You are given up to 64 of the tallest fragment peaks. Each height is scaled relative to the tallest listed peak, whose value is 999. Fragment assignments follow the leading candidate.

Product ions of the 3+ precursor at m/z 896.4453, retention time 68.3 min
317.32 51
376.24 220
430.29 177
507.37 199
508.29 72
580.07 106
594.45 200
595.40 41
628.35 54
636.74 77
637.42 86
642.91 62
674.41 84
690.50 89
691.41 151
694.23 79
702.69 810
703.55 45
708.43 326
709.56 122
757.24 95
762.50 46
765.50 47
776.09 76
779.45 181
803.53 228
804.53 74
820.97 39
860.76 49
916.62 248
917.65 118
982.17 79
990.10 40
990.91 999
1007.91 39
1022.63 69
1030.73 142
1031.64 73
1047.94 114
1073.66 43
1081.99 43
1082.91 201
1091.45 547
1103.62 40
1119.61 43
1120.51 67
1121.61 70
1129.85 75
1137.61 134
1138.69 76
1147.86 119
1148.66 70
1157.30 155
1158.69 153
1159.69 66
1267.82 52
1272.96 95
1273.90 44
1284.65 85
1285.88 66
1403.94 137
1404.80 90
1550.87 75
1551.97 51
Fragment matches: 376.24: y1 +K(+229.16), 507.37: y2 +M, 594.45: y3 +S, 708.43: y4 +N, 779.45: y5 +A, 1022.63: y7 +EN, 1137.61: y8 +D, 1284.65: y9 +F, 642.91: y9^2, 765.50: y11^2 +NM, 1129.85: y17^2, 317.32: b1 +(+229.16)-S, 430.29: b2 +L, 674.41: b4 +PF, 803.53: b5 +E, 916.62: b6 +L, 1030.73: b7 +N, 1158.69: b8 +Q, 580.07: b8^2, 702.69: b10^2 +NM, 1550.87: b11 +F, 776.09: b11^2, 990.91: b15^2, 1047.94: b16^2 +N, 1091.45: b17^2 +S, 690.50: y4-H2O, 691.41: y4-NH3, 762.50: y5-NH3, 1119.61: y8-H2O, 1147.86: b18-H2O^2, 508.29: y2+i, 595.40: y3+i, 709.56: y4+i, 804.53: b5+i, 917.65: b6+i, 1031.64: b7+i, 1138.69: y8+i, 1159.69: b8+i, 1551.97: b11+i
ID: (+229.16)-SLPFELNQNMFDENANSMK(+229.16) - very high
Modifications: a TMT 6/10/11-plex tag on the N-terminus and a TMT 6/10/11-plex tag on K19
Calculated mass: 2686.3137 Da
Matched intensity: 78%
Protein: Histidine kinase/HSP90-like ATPase domain-containing protein (PECAL_2P31250, A0A8J2SGX1)
Measured neutral mass: 2686.314 Da

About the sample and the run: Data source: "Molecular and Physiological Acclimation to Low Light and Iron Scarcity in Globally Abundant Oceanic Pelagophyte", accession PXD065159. Sample source (organism): Pelagomonas calceolata. Conditions of this sample: strain: CCMP1756; material: cells; medium: Aquil synthetic seawater; mixed conditions: iron replete, deplete and resupply at high and low light, day and night, plus pooled reference; fraction: 3. The digest was prepared with trypsin. Fragment spectra were generated by CID and measured on LTQ Orbitrap Velos. Fragment tolerance: 0.5 m/z.